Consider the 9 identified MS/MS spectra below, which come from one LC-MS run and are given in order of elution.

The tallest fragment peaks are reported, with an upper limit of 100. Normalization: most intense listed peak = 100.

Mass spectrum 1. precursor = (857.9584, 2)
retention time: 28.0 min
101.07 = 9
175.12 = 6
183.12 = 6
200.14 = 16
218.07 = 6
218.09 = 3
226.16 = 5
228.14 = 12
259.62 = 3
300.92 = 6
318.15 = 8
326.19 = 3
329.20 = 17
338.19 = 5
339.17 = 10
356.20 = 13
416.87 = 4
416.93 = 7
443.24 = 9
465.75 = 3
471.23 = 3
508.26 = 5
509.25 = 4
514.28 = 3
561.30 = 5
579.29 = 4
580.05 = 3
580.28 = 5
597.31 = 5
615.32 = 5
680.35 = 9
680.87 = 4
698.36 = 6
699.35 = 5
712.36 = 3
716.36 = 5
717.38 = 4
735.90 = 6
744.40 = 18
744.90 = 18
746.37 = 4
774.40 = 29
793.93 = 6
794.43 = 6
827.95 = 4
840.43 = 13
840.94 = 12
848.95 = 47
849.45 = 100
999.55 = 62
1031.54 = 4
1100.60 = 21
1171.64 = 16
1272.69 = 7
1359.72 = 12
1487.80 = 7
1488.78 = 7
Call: QVQSTATPKPYANPGR, 0.99
PTMs: none | Calculated monoisotopic mass: 1713.8798 Da | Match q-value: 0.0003
Ion assignments:
- 175.12: y1
- 329.20: y3
- 443.24: y4
- 514.28: y5
- 774.40: y7
- 999.55: y9
- 1100.60: y10
- 1171.64: y11
- 1272.69: y12
- 1359.72: y13
- 680.35: y13++
- 1487.80: y14
- 744.40: y14++
- 793.93: y15++
- 228.14: b2
- 356.20: b3
- 615.32: b6
- 716.36: b7
- 338.19: b3-H2O
- 339.17: b3-NH3
- 597.31: b6-H2O
- 698.36: b7-H2O
- 699.35: b7-NH3
- 101.07: a1
- 200.14: a2
- 848.95: prec-H2O++
- 849.45: prec-NH3++
- 226.16: int PK
- 744.90: y14++ 13C

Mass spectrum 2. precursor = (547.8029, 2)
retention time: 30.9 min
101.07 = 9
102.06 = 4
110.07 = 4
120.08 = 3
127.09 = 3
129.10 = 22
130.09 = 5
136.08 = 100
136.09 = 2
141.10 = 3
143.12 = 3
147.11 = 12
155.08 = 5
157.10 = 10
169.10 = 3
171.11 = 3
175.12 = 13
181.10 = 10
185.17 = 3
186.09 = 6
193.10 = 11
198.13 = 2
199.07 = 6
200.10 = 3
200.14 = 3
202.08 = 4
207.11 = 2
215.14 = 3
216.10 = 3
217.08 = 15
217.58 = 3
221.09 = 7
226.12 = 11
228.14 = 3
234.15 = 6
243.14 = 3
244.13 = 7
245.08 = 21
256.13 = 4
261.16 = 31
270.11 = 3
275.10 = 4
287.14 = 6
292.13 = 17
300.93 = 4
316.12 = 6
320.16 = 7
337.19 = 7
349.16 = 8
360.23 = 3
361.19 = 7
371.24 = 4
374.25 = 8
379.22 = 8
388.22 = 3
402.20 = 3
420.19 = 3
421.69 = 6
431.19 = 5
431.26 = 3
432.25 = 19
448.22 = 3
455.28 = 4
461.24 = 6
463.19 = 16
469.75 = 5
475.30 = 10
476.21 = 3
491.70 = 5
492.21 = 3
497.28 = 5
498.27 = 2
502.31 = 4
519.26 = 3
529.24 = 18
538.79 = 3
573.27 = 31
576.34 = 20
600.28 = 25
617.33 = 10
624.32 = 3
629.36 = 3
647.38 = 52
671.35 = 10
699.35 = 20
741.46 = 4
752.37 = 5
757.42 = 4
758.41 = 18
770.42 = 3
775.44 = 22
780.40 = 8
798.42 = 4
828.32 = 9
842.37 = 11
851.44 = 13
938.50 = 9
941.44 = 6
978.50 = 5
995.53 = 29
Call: VGYQATTINK, 0.99
PTMs: none | Calculated monoisotopic mass: 1093.5768 Da | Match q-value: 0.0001 | Source protein: Regulatory protein, TetR (C122C_1596, A0A9Q3SW05) | Species: Leuconostoc gasicomitatum
Ion assignments:
- 147.11: y1
- 261.16: y2
- 374.25: y3
- 475.30: y4
- 576.34: y5
- 647.38: y6
- 775.44: y7
- 388.22: y7++
- 938.50: y8
- 469.75: y8++
- 995.53: y9
- 498.27: y9++
- 157.10: b2
- 320.16: b3
- 448.22: b4
- 519.26: b5
- 130.09: y1-NH3
- 244.13: y2-NH3
- 629.36: y6-H2O
- 758.41: y7-NH3
- 379.22: y7-H2O++
- 461.24: y8-NH3++
- 978.50: y9-NH3
- 129.10: a2
- 538.79: prec-H2O++
- 193.10: int GY-CO
- 200.10: int QA
- 200.14: int IN-CO
- 215.14: int TI
- 221.09: int GY
- 228.14: int IN
- 292.13: int YQ
- 349.16: int GYQ
- 402.20: int QATT
- 101.07: Q immonium
- 136.08: Y immonium

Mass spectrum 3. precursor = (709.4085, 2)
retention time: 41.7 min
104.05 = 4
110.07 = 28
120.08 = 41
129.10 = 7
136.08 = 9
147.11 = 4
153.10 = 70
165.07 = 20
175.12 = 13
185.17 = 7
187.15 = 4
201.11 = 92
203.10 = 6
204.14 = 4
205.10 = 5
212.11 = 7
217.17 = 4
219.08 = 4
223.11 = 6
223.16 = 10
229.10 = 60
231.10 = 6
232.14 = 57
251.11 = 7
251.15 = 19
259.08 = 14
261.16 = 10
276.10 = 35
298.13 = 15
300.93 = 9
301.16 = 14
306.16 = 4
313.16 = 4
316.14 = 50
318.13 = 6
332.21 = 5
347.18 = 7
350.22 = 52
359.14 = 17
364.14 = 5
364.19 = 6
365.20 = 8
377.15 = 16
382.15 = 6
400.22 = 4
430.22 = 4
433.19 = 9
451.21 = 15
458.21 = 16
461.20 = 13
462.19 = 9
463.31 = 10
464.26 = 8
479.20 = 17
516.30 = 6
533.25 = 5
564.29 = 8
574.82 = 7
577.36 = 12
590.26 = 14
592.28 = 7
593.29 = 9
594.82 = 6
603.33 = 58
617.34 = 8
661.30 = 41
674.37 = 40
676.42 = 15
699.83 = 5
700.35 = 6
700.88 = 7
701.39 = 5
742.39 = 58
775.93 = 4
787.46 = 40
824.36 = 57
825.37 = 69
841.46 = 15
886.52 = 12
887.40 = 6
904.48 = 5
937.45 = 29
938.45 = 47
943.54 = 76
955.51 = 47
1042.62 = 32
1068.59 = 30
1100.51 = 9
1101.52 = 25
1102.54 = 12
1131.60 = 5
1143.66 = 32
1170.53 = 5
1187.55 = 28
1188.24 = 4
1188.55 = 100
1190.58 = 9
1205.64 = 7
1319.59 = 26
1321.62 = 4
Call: IVHLNVPINNER, 0.99
PTMs: none | Calculated monoisotopic mass: 1416.7837 Da | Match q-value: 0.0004
Ion assignments:
- 175.12: y1
- 742.39: y6
- 841.46: y7
- 955.51: y8
- 1068.59: y9
- 603.33: y10++
- 350.22: b3
- 463.31: b4
- 577.36: b5
- 676.42: b6
- 594.82: y10-NH3++
- 332.21: b3-H2O
- 185.17: a2
- 365.20: int HLN
- 110.07: H immonium

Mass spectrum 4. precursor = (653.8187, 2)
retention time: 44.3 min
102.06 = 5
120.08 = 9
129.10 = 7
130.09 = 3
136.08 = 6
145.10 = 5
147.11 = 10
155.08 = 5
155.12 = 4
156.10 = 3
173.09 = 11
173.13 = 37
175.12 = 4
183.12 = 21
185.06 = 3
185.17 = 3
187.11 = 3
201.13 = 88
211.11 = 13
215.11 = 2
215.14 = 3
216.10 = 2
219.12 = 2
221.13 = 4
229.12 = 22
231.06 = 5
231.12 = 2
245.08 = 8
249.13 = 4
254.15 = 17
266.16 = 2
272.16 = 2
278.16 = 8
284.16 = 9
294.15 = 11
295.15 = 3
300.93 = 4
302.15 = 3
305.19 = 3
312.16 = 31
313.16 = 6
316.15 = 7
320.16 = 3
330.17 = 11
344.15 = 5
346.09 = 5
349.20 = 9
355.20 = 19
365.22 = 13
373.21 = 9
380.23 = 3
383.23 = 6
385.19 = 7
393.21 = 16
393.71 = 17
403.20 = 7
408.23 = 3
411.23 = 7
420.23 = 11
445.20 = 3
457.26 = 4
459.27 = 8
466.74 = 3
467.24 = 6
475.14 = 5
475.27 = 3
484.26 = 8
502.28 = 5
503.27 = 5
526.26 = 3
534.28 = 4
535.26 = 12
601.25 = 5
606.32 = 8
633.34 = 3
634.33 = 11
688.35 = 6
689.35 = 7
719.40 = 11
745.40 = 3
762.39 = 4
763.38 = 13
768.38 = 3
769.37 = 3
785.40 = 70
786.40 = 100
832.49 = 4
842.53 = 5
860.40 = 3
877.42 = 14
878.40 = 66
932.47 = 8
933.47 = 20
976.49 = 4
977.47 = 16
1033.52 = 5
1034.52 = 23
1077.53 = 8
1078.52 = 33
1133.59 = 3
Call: DDDELITEATGK, 0.90
PTMs: none | Calculated monoisotopic mass: 1305.5936 Da | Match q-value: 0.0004
Ion assignments:
- 147.11: y1
- 305.19: y3
- 606.32: y6
- 719.40: y7
- 832.49: y8
- 231.06: b2
- 346.09: b3
- 475.14: b4
- 129.10: y1-H2O
- 130.09: y1-NH3
- 187.11: y2-NH3
- 295.15: y6-NH3++
- 408.23: y8-NH3++
- 102.06: E immonium

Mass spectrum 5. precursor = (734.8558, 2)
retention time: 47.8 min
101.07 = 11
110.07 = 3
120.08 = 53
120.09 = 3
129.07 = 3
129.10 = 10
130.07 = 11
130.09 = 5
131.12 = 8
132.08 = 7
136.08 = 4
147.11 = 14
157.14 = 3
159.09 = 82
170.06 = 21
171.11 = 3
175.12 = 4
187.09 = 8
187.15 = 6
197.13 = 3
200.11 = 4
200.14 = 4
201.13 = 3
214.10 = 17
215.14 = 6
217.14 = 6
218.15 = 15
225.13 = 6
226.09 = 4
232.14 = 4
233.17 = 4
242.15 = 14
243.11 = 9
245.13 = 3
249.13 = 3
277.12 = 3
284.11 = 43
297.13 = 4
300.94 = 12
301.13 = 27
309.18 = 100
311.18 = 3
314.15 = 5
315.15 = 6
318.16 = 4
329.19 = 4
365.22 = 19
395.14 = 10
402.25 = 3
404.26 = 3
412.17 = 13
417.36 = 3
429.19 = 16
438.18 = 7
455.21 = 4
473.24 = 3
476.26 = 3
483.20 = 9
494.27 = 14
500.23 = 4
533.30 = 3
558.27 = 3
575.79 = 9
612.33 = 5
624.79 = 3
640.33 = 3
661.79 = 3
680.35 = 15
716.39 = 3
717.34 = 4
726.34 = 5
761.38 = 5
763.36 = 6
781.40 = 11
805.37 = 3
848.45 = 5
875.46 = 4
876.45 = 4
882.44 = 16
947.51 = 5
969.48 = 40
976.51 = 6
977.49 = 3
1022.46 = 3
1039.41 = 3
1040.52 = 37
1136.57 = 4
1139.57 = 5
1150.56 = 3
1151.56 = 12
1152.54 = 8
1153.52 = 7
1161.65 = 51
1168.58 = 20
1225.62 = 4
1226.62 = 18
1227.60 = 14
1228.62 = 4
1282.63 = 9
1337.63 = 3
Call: WNQASTTWEFAK, 0.99
PTMs: none | Calculated monoisotopic mass: 1467.6783 Da | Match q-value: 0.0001
Ion assignments:
- 147.11: y1
- 218.15: y2
- 365.22: y3
- 494.27: y4
- 680.35: y5
- 781.40: y6
- 882.44: y7
- 969.48: y8
- 1040.52: y9
- 1168.58: y10
- 1282.63: y11
- 301.13: b2
- 429.19: b3
- 500.23: b4
- 129.10: y1-H2O
- 130.09: y1-NH3
- 200.14: y2-H2O
- 201.13: y2-NH3
- 1150.56: y10-H2O
- 1151.56: y10-NH3
- 575.79: y10-H2O++
- 284.11: b2-NH3
- 412.17: b3-NH3
- 483.20: b4-NH3
- 726.34: prec-NH3++
- 200.11: int QA
- 243.11: int NQ
- 249.13: int EF-CO
- 277.12: int EF
- 314.15: int NQA
- 101.07: Q immonium
- 120.08: F immonium
- 159.09: W immonium

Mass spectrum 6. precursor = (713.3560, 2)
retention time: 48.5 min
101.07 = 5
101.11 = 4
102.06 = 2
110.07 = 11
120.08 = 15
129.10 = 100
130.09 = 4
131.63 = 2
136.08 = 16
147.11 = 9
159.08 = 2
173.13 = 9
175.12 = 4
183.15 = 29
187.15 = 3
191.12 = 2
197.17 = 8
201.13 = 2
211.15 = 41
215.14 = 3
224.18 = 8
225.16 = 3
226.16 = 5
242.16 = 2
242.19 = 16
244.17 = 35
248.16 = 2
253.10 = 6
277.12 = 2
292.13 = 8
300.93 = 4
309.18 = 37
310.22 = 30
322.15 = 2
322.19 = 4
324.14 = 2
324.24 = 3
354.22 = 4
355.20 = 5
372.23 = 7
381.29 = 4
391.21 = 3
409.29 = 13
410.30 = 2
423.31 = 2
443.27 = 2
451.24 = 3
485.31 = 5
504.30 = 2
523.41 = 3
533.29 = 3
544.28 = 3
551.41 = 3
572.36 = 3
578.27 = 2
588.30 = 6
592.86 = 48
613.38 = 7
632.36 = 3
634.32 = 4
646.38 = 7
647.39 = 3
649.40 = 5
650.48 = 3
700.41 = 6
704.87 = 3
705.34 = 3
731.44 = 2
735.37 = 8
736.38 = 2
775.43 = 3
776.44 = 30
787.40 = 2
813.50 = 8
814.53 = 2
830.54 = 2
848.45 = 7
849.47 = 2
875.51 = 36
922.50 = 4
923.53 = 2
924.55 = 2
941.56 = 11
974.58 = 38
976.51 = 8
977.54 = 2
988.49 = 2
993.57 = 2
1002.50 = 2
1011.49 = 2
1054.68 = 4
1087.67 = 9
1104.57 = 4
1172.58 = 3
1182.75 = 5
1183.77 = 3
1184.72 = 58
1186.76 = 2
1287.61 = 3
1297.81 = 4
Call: SAYQQIFHEFR, 0.90
PTMs: none | Calculated monoisotopic mass: 1424.6837 Da | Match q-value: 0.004
Ion assignments:
- 175.12: y1
- 322.19: y2
- 451.24: y3
- 588.30: y4
- 735.37: y5
- 848.45: y6
- 976.51: y7
- 1104.57: y8
- 634.32: y9++
- 159.08: b2
- 322.15: b3
- 578.27: b5
- 544.28: y8-NH3++
- 101.07: Q immonium
- 102.06: E immonium
- 110.07: H immonium
- 120.08: F immonium
- 136.08: Y immonium

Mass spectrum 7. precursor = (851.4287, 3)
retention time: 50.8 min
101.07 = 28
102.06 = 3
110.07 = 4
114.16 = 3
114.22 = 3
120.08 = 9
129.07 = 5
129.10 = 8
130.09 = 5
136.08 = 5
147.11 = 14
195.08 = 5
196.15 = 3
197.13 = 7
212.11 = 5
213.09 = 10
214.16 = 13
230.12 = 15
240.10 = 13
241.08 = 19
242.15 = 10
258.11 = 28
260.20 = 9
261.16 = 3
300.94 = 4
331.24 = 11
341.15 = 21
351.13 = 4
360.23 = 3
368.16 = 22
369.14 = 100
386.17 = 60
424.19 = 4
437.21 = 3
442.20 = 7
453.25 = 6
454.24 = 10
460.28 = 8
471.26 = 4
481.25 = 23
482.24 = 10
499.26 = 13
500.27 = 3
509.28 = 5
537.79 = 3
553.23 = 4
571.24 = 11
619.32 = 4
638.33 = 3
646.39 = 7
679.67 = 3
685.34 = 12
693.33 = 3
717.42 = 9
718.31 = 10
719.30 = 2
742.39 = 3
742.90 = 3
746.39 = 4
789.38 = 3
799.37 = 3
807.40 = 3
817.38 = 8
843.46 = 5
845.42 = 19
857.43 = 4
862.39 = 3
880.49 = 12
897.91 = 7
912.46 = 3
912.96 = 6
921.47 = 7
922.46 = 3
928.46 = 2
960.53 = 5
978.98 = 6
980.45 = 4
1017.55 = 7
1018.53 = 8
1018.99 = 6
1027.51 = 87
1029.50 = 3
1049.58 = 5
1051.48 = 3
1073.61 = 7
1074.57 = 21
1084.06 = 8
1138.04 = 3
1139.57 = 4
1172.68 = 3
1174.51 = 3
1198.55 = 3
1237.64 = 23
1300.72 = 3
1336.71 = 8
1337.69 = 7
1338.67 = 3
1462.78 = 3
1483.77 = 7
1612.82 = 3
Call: QEQIPDQTEFVYGHYASVEALK, 0.99
PTMs: none | Calculated monoisotopic mass: 2551.2231 Da | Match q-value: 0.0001 | Source protein: 23S rRNA (Guanosine(2251)-2'-O)-methyltransferase RlmB (rlmB, A0A9Q3SWG1) | Species: Leuconostoc gasicomitatum
Ion assignments:
- 147.11: y1
- 260.20: y2
- 331.24: y3
- 460.28: y4
- 646.39: y6
- 717.42: y7
- 880.49: y8
- 1017.55: y9
- 509.28: y9++
- 1074.57: y10
- 537.79: y10++
- 1237.64: y11
- 619.32: y11++
- 1336.71: y12
- 1483.77: y13
- 742.39: y13++
- 1612.82: y14
- 857.43: y15++
- 921.47: y16++
- 978.98: y17++
- 1027.51: y18++
- 1084.06: y19++
- 258.11: b2
- 386.17: b3
- 499.26: b4
- 129.10: y1-H2O
- 130.09: y1-NH3
- 912.46: y16-H2O++
- 912.96: y16-NH3++
- 1018.99: y18-NH3++
- 1139.57: y20-NH3++
- 240.10: b2-H2O
- 241.08: b2-NH3
- 368.16: b3-H2O
- 369.14: b3-NH3
- 481.25: b4-H2O
- 693.33: b6-H2O
- 1051.48: b9-H2O
- 1198.55: b10-H2O
- 1138.04: b20-H2O++
- 101.07: a1
- 230.12: a2
- 471.26: a4
- 845.42: prec-H2O+++
- 213.09: int PD
- 214.16: int QI-CO
- 242.15: int QI
- 341.15: int PDQ
- 442.20: int PDQT
- 454.24: int QIPD
- 571.24: int PDQTE
- 718.31: int PDQTEF
- 102.06: E immonium
- 110.07: H immonium
- 120.08: F immonium
- 136.08: Y immonium

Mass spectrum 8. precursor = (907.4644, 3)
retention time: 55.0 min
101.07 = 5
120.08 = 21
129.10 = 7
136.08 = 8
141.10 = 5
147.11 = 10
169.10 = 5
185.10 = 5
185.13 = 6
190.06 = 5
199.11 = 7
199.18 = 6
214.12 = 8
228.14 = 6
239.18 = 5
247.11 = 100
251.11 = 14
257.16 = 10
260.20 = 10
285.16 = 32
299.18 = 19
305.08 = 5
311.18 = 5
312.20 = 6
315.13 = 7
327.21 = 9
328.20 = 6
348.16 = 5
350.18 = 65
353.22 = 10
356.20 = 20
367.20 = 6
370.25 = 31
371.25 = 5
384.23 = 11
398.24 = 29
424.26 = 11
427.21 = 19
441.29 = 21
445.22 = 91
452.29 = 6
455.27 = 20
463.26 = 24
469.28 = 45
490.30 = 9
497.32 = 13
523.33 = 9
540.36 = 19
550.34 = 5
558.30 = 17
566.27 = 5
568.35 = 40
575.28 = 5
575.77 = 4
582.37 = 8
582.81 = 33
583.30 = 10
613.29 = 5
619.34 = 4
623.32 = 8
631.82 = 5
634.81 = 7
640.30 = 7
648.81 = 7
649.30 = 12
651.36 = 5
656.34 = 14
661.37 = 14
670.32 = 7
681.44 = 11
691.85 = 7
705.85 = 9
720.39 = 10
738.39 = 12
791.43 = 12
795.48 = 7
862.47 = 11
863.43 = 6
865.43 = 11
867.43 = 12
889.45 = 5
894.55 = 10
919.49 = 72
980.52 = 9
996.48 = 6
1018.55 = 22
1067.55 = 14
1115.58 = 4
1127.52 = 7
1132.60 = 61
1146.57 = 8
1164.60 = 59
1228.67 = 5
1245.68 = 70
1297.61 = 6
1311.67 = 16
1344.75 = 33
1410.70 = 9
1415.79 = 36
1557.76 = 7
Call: APESNVAGHANTFIFPSLESGNIGYK, 0.90
PTMs: none | Calculated monoisotopic mass: 2719.3242 Da | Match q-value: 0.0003
Ion assignments:
- 147.11: y1
- 367.20: y3
- 651.36: y6
- 738.39: y7
- 867.43: y8
- 980.52: y9
- 1067.55: y10
- 1164.60: y11
- 582.81: y11++
- 1311.67: y12
- 656.34: y12++
- 169.10: b2
- 575.28: b12++
- 648.81: b13++
- 129.10: y1-H2O
- 350.18: y3-NH3
- 463.26: y4-NH3
- 566.27: b12-H2O++
- 640.30: b13-NH3++
- 141.10: a2
- 228.14: int VAG
- 285.16: int NVA
- 120.08: F immonium
- 136.08: Y immonium
Probable second peptide in the scan: LAGGVAVINVGAATETELK [z=2] - b2 185.13, y2 260.20, b4 299.18, b5 398.24, b6 469.28, y4 490.30, b7 568.35, y5 619.34, b8 681.44, y6 720.39, y7 791.43, b9 795.48, y8 862.47, b10 894.55, y9 919.49, y10 1018.55, y11 1132.60, y12 1245.68, y13 1344.75, y14 1415.79

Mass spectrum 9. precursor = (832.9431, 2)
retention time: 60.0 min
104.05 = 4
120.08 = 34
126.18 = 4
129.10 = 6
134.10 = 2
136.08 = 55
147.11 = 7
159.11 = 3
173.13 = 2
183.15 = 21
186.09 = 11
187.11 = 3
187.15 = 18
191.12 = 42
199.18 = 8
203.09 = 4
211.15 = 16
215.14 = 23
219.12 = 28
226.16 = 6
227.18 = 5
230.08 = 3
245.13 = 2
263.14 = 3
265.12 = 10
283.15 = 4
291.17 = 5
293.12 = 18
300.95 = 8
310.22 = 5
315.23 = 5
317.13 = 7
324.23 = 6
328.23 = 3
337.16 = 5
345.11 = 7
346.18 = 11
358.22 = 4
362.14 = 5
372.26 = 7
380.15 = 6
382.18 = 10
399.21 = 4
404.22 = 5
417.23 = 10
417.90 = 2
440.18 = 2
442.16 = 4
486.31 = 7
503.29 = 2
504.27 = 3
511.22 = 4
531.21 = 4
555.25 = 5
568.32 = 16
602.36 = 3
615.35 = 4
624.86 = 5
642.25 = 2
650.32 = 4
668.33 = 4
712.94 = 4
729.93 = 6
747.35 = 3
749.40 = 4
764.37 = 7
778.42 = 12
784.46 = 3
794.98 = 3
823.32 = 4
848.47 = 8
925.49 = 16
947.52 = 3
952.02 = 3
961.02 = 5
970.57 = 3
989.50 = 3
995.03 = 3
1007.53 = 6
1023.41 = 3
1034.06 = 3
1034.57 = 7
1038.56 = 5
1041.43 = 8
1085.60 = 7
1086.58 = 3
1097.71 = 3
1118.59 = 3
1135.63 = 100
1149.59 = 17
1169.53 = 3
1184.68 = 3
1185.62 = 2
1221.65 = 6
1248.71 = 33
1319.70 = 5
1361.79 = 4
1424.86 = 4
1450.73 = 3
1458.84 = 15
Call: TLMAVDSVVM[+15.9949]VVDAAK, 0.90
PTMs: oxidation on M10 | Calculated monoisotopic mass: 1663.8525 Da | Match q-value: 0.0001
Ion assignments:
- 147.11: y1
- 404.22: y4
- 503.29: y5
- 602.36: y6
- 749.40: y7
- 848.47: y8
- 947.52: y9
- 1034.57: y10
- 1149.59: y11
- 1319.70: y13
- 1450.73: y14
- 215.14: b2
- 346.18: b3
- 417.23: b4
- 129.10: y1-H2O
- 970.57: y10-CH4SO
- 1085.60: y11-CH4SO
- 399.21: b4-H2O
- 187.15: a2
- 104.05: M immonium

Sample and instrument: Sample conditions: material: bacterial cells; medium: meat simulation medium; time: exponential growth phase. The protease here was trypsin. Spectra from Q Exactive HF-X, fragmentation method HCD.